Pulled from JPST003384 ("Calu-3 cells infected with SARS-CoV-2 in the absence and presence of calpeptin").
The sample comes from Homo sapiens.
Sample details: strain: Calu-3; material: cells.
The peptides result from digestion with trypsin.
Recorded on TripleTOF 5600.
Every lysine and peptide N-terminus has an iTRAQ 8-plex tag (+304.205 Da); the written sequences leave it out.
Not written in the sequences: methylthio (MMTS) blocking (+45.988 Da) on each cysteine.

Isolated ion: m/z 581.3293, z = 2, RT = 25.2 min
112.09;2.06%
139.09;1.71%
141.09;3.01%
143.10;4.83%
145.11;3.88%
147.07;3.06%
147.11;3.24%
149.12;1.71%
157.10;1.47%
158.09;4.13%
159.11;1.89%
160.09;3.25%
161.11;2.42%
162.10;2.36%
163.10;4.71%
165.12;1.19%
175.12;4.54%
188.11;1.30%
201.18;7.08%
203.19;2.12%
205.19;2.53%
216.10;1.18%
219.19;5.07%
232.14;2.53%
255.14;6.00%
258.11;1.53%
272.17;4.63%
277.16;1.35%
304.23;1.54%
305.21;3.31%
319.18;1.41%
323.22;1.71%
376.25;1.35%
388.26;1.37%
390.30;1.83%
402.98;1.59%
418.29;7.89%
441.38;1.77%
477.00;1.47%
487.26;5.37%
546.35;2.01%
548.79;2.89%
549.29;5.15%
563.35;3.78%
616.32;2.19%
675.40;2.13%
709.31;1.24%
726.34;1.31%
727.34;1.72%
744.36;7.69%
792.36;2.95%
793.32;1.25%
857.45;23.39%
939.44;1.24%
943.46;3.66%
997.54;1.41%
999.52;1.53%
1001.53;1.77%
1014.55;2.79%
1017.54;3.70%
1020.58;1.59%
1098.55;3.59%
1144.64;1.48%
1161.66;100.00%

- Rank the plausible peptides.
  * IQESQPR (confidence 98%)

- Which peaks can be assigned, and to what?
  1161.66: precursor, 418.29: b1, 744.36: y6, 255.14: y2-NH3, 487.26: y4, 272.17: y2, 175.12: y1, 616.32: y5, 675.40: b3, 546.35: b2, 390.30: a1, 727.34: y6-NH3, 726.34: y6-H2O

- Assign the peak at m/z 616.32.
  m/z 616.32 is due to y5, that is, the last 5 residues (ESQPR), charge 1+.

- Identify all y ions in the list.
  y1, y2, y4, y5 and y6.

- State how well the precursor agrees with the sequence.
  Referenced to the computed m/z of 581.3301, the error is -1.4 ppm.